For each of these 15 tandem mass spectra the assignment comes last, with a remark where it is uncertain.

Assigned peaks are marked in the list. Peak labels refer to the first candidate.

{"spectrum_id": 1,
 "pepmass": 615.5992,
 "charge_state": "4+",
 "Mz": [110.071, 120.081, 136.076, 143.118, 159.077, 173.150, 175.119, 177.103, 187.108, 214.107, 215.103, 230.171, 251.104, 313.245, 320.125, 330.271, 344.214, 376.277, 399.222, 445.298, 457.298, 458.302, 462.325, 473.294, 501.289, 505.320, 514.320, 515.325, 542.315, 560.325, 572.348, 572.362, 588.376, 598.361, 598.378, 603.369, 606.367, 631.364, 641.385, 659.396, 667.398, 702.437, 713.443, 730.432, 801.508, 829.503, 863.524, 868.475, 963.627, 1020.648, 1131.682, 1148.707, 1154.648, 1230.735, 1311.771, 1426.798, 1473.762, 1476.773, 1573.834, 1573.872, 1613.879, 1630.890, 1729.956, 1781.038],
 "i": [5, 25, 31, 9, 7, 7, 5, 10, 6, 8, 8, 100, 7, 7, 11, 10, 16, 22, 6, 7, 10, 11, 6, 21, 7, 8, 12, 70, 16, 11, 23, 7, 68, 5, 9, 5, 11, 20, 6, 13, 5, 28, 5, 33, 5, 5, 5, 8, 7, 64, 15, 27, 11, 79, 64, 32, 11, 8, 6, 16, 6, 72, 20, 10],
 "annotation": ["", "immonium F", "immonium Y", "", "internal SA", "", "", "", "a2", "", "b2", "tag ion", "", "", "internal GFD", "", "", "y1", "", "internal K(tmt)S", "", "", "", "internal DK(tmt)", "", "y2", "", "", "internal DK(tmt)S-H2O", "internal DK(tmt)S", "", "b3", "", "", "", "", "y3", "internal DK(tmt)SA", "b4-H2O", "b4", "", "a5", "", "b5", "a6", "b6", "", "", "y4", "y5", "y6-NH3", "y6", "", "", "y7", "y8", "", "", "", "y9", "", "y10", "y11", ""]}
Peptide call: VDK(tmt)SAVGFDYQGK(tmt)TEK(tmt)
Reliability: 0.99

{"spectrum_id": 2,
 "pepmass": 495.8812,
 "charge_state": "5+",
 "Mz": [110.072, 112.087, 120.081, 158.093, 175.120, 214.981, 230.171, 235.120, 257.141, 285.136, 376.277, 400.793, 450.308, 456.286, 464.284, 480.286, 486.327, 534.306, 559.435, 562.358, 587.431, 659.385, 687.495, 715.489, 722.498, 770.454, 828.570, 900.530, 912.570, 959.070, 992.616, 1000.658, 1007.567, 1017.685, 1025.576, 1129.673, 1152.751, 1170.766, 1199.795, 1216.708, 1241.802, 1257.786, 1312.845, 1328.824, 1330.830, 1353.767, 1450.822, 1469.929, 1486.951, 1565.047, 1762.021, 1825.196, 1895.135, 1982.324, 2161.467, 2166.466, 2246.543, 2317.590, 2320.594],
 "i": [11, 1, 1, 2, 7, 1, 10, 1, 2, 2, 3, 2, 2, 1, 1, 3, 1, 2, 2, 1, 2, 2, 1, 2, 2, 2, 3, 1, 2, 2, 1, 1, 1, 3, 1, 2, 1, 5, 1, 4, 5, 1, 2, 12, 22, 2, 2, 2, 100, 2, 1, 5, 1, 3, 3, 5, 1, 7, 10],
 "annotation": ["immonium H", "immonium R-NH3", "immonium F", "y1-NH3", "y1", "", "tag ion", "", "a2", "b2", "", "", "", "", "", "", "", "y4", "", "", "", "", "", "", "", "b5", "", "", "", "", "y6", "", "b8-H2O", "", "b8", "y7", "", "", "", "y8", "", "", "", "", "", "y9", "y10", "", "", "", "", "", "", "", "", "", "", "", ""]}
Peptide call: HFGK(tmt)APGTPHSHTK(tmt)PYVR
Reliability: 0.90

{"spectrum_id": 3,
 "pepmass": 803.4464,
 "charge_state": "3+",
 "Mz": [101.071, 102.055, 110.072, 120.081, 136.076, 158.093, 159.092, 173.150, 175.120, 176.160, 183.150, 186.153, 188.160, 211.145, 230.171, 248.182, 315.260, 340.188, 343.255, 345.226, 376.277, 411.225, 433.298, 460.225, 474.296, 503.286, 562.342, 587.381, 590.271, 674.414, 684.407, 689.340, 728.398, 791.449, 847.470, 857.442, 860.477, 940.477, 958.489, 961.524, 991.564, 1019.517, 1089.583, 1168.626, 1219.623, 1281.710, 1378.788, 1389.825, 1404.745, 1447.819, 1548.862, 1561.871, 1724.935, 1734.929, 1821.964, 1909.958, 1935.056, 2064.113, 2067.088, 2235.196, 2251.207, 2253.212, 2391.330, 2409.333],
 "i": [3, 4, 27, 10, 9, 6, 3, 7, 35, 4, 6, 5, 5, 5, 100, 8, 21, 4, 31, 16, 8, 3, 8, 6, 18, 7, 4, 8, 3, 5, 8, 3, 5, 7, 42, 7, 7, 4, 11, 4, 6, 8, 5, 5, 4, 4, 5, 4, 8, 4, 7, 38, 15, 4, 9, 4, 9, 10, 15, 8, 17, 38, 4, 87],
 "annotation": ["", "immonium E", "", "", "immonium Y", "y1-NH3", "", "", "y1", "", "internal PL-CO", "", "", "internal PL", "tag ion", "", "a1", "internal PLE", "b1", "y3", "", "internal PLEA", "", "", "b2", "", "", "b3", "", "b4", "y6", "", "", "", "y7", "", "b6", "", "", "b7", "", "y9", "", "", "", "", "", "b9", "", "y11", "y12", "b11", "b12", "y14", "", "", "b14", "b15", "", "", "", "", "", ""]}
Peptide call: (tmt)-IMLSGETAK(tmt)GDYPLEAVR
Reliability: 0.99

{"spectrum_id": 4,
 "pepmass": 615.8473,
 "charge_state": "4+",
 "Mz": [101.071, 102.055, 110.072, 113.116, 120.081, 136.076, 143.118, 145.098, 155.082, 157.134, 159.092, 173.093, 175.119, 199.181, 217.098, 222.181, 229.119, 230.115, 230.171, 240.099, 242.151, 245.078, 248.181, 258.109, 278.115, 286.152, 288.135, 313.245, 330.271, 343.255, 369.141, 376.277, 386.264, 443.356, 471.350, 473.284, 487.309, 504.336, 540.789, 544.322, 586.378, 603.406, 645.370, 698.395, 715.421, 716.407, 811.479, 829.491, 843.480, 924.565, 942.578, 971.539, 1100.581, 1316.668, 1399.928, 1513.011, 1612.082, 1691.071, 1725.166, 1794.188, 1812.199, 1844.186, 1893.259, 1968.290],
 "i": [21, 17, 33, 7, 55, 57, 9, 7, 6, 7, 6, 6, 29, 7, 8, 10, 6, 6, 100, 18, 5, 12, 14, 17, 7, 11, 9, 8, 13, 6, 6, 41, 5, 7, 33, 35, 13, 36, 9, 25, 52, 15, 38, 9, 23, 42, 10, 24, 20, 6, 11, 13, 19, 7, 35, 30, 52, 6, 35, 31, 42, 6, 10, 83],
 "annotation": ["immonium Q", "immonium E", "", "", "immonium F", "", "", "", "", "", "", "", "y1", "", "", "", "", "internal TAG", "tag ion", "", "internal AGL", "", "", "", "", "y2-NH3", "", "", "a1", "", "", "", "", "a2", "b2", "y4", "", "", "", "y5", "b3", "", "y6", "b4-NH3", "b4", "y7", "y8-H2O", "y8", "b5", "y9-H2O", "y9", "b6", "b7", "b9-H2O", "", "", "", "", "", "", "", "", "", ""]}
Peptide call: K(tmt)LDEQQEFSAIILATAGLQR
Reliability: 0.99

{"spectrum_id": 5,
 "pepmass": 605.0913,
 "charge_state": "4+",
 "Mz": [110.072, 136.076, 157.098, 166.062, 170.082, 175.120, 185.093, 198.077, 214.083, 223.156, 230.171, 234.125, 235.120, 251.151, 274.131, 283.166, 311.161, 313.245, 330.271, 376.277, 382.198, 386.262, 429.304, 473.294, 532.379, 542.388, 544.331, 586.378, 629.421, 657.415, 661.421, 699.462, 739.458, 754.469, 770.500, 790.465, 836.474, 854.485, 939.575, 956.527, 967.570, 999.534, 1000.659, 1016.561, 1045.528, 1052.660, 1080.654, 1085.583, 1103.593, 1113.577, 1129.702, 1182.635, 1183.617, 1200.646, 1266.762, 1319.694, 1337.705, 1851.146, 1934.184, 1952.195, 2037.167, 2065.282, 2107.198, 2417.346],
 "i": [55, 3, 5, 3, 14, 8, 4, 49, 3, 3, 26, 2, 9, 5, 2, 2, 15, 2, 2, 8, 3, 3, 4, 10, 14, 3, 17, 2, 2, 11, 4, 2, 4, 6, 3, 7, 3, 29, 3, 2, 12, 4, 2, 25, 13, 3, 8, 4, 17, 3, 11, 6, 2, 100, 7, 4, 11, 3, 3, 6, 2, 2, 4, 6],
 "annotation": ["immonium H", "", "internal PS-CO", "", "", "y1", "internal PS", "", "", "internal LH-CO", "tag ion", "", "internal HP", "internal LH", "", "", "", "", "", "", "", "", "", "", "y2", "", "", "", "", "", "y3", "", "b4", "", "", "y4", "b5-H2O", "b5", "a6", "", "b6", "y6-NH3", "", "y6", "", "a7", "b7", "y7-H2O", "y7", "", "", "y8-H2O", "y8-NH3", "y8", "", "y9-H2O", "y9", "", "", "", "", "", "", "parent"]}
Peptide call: (tmt)-PLAK(succ)DLLHPSPEEEK(tmt)R
Reliability: 0.90

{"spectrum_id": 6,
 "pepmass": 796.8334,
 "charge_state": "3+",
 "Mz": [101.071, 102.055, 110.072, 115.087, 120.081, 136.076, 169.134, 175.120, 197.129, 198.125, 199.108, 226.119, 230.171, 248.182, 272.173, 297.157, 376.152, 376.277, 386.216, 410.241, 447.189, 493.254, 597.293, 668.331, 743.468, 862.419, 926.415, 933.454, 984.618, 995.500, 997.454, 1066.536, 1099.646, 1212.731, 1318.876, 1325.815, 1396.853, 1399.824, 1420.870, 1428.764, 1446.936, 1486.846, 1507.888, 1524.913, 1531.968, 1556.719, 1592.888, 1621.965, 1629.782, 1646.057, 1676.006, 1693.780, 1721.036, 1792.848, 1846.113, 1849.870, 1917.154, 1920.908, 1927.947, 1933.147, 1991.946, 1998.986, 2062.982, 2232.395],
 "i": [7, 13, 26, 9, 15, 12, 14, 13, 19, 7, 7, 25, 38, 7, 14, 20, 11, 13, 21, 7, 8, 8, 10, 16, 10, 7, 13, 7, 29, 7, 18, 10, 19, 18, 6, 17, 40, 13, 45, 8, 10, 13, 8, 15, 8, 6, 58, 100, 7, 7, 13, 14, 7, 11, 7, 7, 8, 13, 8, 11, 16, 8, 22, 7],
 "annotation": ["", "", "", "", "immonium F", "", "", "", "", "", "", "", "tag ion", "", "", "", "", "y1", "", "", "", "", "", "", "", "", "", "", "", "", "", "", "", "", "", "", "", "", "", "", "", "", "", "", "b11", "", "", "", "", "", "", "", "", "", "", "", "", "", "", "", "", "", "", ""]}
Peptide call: (tmt)-FGTSLK(tmt)IGIVGLPN(deam)VGK(tmt)
Reliability: 0.20
Alternative assignments: (tmt)-TLILRAGVTMRLYVPVK(tmt) (confidence 0.10); (tmt)-FGTSLK(tmt)IGIVGLPNVGK(tmt) with an M+1 precursor (confidence 0.05)

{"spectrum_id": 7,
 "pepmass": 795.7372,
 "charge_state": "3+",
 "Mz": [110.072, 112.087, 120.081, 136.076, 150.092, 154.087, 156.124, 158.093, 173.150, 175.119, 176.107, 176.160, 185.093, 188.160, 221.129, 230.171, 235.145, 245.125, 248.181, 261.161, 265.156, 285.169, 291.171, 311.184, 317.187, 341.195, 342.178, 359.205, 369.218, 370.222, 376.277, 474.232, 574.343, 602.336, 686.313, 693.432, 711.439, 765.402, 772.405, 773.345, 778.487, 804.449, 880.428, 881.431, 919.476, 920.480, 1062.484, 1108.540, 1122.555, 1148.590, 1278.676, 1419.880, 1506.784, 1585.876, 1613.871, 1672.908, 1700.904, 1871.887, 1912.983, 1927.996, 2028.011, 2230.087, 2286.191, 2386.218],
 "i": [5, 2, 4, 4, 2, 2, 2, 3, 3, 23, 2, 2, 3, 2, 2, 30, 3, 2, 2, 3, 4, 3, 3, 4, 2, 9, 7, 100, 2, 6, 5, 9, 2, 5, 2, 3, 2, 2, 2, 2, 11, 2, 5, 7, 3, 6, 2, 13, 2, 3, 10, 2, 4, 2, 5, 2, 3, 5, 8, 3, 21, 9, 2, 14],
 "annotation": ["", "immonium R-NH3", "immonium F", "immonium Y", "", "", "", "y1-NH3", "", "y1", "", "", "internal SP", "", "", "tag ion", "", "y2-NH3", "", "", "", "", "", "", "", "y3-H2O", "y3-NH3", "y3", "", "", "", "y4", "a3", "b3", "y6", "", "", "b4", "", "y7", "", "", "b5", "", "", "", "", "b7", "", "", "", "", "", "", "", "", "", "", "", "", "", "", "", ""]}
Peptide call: (tmt)-SGK(succ)YDLDFK(tmt)SPDDPSR
Reliability: 0.90

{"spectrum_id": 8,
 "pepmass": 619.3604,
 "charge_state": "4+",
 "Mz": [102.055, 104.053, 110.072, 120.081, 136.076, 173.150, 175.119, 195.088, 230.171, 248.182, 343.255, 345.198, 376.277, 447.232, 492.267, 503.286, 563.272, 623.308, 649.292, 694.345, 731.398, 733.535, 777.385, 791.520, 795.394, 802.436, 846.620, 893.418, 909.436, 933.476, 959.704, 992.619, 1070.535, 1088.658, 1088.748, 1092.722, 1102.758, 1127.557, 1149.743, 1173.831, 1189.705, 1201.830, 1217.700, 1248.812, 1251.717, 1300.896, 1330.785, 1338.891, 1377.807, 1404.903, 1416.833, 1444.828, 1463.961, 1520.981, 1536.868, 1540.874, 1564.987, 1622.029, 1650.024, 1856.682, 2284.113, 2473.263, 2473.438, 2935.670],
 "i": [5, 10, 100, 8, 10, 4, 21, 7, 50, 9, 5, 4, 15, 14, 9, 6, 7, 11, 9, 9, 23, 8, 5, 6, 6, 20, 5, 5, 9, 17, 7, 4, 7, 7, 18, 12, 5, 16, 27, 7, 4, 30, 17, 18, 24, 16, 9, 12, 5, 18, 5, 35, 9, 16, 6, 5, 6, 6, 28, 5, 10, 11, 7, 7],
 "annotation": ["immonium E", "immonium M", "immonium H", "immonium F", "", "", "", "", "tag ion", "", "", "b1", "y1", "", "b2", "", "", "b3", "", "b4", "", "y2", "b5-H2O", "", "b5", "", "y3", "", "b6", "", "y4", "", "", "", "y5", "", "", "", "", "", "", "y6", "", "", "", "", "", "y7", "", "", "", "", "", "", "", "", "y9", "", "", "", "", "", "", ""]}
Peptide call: (tmt)-DFMATNPEHLEILK(tmt)K(tmt) with an M+1 precursor
Reliability: 0.99

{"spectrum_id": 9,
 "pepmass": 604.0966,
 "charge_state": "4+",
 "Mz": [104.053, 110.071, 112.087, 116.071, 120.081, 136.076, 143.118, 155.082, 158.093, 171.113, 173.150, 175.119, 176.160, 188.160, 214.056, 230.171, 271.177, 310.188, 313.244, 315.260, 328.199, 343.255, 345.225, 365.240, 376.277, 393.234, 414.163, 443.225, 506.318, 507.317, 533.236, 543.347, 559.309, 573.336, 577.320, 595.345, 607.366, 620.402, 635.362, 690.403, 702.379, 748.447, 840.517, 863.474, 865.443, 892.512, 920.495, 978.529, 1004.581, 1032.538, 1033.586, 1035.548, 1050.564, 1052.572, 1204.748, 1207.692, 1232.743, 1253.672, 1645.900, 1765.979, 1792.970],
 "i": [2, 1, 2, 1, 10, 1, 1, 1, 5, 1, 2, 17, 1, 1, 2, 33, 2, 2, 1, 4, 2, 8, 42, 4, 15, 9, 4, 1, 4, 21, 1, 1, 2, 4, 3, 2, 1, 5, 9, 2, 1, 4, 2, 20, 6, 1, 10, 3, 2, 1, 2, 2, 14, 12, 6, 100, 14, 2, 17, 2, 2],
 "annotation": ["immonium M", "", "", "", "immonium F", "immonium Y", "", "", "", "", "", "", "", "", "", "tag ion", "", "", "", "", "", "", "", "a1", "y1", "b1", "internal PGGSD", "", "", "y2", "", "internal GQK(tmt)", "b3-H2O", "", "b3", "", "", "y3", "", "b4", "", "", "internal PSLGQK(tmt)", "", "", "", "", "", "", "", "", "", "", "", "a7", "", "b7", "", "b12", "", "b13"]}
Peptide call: (tmt)-YPSLGQK(tmt)PGGSDFLMK(tmt) with an M+1 precursor
Reliability: 0.99

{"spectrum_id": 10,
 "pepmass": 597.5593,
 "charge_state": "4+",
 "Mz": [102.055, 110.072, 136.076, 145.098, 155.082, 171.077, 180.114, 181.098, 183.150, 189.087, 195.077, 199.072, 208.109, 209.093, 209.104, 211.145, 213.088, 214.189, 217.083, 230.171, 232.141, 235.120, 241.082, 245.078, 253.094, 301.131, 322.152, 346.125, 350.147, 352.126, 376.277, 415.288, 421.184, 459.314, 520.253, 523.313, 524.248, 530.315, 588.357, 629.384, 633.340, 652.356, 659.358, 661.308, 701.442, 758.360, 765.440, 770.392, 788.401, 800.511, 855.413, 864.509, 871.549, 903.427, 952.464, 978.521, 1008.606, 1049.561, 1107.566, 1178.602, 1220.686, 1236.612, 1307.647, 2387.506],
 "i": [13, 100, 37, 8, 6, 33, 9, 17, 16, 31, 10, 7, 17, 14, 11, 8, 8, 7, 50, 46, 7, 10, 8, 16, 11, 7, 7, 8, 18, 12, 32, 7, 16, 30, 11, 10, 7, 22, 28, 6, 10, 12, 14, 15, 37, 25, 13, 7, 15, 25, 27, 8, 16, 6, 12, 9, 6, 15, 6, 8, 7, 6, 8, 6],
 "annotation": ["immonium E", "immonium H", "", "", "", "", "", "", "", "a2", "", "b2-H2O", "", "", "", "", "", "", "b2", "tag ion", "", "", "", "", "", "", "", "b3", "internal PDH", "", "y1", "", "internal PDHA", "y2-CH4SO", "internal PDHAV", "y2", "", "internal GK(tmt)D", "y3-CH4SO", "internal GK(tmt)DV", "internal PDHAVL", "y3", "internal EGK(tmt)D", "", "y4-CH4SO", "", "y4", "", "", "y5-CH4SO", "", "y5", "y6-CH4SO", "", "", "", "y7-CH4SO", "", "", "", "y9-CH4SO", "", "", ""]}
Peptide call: TDEEGK(tmt)DVPDHAVLEM(ox)K(tmt)
Reliability: 0.90

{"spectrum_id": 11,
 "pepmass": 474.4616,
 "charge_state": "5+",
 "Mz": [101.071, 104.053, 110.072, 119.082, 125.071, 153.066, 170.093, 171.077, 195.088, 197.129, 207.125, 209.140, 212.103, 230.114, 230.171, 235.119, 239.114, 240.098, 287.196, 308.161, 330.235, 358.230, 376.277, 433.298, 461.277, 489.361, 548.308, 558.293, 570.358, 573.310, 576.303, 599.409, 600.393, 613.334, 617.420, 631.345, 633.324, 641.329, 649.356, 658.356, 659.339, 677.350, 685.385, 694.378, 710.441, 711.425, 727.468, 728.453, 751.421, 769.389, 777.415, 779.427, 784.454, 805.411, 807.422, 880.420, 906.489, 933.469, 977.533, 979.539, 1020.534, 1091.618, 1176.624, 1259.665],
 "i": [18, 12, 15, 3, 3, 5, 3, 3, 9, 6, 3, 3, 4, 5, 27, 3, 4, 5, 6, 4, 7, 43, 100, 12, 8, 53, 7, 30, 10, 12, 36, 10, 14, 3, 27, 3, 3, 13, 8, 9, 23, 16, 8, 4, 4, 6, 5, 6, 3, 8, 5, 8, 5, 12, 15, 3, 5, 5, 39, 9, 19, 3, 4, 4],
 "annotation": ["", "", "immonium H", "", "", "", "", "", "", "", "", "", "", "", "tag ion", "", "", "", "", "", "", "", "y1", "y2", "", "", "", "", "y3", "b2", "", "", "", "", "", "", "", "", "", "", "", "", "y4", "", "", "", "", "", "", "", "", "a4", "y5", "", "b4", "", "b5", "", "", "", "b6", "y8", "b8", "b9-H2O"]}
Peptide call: (tmt)-DK(succ)PHVNVGTIGHVDHGK(tmt)
Reliability: 0.90

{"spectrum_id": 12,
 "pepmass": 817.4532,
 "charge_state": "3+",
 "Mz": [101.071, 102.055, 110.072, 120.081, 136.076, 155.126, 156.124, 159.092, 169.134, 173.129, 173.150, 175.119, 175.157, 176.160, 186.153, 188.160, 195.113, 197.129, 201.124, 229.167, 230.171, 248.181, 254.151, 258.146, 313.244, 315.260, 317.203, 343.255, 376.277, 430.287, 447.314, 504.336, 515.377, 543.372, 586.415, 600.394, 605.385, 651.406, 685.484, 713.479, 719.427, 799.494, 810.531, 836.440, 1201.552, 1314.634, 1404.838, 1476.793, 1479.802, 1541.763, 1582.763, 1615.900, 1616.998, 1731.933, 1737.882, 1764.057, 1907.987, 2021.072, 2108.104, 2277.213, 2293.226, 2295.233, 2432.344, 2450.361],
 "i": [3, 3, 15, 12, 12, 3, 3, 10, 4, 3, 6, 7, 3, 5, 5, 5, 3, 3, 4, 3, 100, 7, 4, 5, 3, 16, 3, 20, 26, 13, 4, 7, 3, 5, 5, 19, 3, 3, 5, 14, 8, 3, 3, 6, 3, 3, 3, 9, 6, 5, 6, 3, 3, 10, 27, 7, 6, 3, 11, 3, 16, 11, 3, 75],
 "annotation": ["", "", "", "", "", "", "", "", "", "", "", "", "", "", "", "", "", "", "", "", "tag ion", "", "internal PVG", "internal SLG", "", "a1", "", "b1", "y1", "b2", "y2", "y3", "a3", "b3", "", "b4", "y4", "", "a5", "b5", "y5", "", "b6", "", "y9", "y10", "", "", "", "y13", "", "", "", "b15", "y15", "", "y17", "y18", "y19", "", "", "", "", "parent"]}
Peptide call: (tmt)-ISLGLPVGAVINC(cam)ADNTGAK(tmt) plus a sodium ion in place of a proton (+21.982 Da), site not determined
Reliability: 0.90

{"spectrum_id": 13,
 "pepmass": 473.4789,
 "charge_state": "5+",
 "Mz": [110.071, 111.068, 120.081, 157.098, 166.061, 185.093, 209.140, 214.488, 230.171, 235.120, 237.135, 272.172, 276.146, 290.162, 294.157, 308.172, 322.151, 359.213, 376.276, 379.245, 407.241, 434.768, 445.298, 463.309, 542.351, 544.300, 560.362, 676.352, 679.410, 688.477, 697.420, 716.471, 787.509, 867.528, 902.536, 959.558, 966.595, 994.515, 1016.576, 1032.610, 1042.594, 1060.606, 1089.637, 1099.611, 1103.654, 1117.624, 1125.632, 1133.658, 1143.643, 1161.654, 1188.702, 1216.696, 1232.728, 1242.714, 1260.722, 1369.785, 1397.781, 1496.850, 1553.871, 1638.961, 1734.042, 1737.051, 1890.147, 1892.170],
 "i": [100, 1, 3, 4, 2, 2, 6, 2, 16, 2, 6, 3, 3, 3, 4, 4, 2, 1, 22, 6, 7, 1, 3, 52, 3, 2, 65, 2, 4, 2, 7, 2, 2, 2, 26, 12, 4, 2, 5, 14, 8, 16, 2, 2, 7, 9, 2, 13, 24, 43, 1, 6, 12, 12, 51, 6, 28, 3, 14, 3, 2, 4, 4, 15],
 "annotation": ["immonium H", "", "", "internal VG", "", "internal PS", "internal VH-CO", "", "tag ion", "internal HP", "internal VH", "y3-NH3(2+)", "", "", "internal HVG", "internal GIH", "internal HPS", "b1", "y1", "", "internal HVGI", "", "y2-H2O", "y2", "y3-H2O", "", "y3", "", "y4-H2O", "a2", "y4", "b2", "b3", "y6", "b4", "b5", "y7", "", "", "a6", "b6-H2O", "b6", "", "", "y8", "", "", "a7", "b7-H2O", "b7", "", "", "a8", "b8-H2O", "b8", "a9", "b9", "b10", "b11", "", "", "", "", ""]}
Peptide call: (tmt)-EK(tmt)AN(deam)GTTVHVGIHPSK(tmt)
Reliability: 0.99

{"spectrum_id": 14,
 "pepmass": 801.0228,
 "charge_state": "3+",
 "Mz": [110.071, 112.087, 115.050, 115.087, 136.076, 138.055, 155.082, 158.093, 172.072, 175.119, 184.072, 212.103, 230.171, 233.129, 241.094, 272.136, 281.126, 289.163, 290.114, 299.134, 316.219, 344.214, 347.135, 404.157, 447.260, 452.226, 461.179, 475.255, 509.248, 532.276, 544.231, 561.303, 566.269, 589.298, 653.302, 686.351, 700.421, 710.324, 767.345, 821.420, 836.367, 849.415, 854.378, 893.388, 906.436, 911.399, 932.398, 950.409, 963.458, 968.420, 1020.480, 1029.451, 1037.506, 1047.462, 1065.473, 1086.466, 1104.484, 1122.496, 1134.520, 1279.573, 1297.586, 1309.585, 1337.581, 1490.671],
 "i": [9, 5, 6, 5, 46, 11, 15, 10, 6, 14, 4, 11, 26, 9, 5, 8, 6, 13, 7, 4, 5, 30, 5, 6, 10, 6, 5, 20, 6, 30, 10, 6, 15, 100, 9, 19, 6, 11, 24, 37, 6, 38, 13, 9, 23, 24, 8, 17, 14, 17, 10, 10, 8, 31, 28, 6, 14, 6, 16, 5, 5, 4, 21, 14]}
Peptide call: no peptide assigned

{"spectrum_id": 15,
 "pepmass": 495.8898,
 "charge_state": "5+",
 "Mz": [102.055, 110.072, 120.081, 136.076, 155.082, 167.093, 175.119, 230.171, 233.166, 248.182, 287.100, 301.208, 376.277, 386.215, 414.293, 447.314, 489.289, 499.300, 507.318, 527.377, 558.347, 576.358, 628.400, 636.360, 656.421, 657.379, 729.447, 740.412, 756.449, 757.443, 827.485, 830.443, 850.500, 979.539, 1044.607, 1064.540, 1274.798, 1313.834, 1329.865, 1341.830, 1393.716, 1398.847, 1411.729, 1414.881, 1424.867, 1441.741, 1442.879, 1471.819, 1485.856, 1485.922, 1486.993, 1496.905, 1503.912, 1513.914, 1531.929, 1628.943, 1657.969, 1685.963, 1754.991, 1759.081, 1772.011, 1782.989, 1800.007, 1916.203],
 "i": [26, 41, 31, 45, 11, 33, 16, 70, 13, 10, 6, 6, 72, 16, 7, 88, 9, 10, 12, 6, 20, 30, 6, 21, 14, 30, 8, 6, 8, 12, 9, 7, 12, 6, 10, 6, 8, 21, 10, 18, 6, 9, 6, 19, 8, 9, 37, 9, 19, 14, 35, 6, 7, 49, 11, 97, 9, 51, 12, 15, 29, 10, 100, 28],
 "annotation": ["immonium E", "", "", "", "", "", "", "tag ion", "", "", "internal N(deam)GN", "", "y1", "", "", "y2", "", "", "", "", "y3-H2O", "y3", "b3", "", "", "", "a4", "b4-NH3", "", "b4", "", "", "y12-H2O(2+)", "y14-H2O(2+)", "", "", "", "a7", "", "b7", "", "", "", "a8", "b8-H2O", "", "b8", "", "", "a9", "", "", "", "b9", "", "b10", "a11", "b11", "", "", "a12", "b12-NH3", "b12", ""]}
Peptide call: (tmt)-RIEELNK(tmt)TAN(deam)GNVEAK(tmt) with an M+1 precursor
Reliability: 0.70
Alternative assignments: (tmt)-RIEELNK(tmt)TANGN(deam)VEAK(tmt) with an M+1 precursor (confidence 0.15)

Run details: The sample was sourced from Homo sapiens. The protease used was trypsin. The peptides were measured on Q Exactive HF-X. Charge deconvolution was applied to those fragments whose charge was readable.